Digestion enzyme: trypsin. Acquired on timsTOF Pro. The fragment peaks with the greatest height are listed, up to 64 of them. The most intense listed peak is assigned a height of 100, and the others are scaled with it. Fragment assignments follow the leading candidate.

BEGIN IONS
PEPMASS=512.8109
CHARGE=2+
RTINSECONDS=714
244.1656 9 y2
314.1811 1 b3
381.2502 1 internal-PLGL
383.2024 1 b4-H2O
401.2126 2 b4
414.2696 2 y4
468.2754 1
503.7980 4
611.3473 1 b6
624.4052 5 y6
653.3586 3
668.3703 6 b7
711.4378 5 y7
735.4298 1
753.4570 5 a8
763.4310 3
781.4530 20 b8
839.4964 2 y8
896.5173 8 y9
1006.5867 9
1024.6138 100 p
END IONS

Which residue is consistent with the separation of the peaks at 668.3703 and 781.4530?
The gap equals 113.0827 and corresponds to leucine or isoleucine (L/I), which has a residue mass of 113.0841.

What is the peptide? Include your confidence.
KGQSPLGLPK
Probability: 0.99
Could also be: none

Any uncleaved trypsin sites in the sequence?
The chain stayed uncut after K1, which makes 1.

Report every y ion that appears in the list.
y2, y4, y6, y7, y8 and y9.